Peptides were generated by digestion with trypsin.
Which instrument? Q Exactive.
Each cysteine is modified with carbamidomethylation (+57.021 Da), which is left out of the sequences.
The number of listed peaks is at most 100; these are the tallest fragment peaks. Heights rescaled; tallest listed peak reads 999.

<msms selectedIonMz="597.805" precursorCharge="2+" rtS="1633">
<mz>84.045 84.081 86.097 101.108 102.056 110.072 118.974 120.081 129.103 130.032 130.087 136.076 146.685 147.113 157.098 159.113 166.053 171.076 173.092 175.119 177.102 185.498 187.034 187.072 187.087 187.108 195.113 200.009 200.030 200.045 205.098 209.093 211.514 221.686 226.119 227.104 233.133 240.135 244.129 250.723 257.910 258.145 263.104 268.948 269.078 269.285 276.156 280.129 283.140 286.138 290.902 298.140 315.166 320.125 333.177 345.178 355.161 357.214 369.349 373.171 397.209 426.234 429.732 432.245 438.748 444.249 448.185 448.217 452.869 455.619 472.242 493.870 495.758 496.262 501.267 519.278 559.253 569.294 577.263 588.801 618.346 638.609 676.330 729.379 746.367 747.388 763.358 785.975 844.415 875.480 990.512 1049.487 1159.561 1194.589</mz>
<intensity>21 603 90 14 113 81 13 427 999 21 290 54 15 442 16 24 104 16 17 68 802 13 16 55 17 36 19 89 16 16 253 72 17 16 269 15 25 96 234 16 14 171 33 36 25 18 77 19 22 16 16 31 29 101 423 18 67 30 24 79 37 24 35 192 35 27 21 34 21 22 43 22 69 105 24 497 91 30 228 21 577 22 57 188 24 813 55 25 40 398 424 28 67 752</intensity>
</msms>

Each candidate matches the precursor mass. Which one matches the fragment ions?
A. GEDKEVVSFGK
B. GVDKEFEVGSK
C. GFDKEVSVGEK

Choice C, GFDKEVSVGEK.

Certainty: very high, 99%
Fragment assignments:
84.045: imm. E-18
84.081: imm. K-17
101.108: imm. K
102.056: imm. E
120.081: imm. F
129.103: y1-18
130.087: y1-17
147.113: y1
157.098: internal-VG
159.113: internal-VS-28
177.102: a2
187.072: internal-GE
187.087: b2-18
187.108: internal-VS
205.098: b2
244.129: internal-DK
258.145: y2-18
263.104: internal-FD
276.156: y2
280.129: b5-18^2
286.138: internal-VGE
315.166: y3-18
320.125: b3
333.177: y3
355.161: internal-DKE-18
357.214: internal-KEV
373.171: internal-DKE
429.732: y8-17^2
432.245: y4
448.217: b4
472.242: internal-DKEV
495.758: y9^2
501.267: y5-18
519.278: y5
559.253: b5-18
569.294: y10^2
577.263: b5
588.801: prec-18^2
618.346: y6
676.330: b6
729.379: y7-18
747.388: y7
763.358: b7
844.415: b8-18
875.480: y8
990.512: y9